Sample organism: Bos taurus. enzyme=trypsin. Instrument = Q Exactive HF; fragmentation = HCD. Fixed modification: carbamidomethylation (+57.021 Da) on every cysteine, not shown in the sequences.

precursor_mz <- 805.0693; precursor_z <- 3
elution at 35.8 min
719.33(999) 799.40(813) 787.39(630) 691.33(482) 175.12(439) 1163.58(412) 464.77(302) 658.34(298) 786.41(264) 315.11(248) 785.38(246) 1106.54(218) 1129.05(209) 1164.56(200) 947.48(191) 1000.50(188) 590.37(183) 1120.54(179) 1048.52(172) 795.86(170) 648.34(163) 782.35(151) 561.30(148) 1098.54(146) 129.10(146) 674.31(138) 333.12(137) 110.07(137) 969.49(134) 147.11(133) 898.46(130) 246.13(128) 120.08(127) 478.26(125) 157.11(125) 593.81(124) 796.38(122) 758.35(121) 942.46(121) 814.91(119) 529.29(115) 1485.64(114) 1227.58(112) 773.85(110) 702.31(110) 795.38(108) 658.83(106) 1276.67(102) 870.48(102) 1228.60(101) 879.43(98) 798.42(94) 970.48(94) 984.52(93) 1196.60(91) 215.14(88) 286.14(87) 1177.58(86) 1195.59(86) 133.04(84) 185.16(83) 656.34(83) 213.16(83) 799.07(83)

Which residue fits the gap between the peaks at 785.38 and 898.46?
It works out to 113.08, which fits leucine or isoleucine (L/I) (residue mass 113.08).

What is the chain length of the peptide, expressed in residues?
A total of 19 residues.

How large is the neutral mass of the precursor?
Subtract 1.00728 from the m/z and multiply the result by 3: 2412.186 Da.

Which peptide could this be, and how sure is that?
RQELEELAEEEELREQQVR, 0.99

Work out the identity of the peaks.
157.11 is y_1-H2O+ | 175.12 is y_1+ | 464.77 is y_7++ | 529.29 is y_8++ | 593.81 is y_9++ | 656.34 is b_5+ | 658.34 is y_10++ | 785.38 is b_6+ | 798.42 is y_6-NH3+ | 799.07 is precursor-H2O+++ | 799.40 is precursor-NH3+++ | 814.91 is y_13++ | 879.43 is y_14++ | 898.46 is b_7+ | 942.46 is b_15++ | 969.49 is b_8+ | 1000.50 is y_16++ | 1098.54 is b_9+ | 1120.54 is y_18-NH3++ | 1129.05 is y_18++ | 1227.58 is b_10+ | 1485.64 is b_12+

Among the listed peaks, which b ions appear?
b5, b6, b7, b8, b9, b10, b12 and b15.

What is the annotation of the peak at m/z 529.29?
The ion observed at m/z 529.29 is y_8++. It represents the last 8 residues (ELREQQVR), charge 2+.

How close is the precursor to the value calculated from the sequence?
We calculate m/z 805.0700, so the error is -0.8 ppm.

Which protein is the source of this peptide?
Trichohyalin (TCHH, A0A3Q1LZM5), residues 134 to 152.